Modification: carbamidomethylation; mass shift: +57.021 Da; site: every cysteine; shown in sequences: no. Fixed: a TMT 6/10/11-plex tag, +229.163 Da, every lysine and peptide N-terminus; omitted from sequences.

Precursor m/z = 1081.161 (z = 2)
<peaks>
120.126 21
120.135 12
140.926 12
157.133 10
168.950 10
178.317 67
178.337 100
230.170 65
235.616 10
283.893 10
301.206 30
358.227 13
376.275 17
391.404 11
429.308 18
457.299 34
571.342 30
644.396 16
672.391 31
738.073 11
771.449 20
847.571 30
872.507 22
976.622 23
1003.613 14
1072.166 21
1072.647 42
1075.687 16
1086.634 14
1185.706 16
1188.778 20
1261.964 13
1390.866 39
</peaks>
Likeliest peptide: AGVNTVTTLVENKK
Estimated probability: 99%
Next best: none found
Modified residues: only the fixed ones
Molecular formula: C87[13C]12H172N21[15N]3O28
Calculated mass: 2160.3087 Da
Intensity explained: 63%
Cleavages seen: 12 of 13
Observed mass: 2160.307 Da
Residues the ladder does not order: N12-K13
Peak assignments: 230.170 (tag ion) | 301.206 (b1) | 358.227 (b2) | 376.275 (y1) | 429.308 (a3) | 457.299 (b3) | 571.342 (b4) | 644.396 (a5) | 672.391 (b5) | 771.449 (b6) | 847.571 (y3) | 872.507 (b7) | 976.622 (y4) | 1072.166 (parent-H2O²⁺) | 1072.647 (parent-NH3²⁺) | 1075.687 (y5) | 1086.634 (b9) | 1185.706 (b10) | 1188.778 (y6) | 1390.866 (y8)

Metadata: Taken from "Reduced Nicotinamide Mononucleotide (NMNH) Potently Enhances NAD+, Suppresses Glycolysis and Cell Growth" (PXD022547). Sample: Homo sapiens. The sample: material: cultured cells. Digestion was done with trypsin. How were the spectra acquired? On Orbitrap Fusion Lumos, using HCD.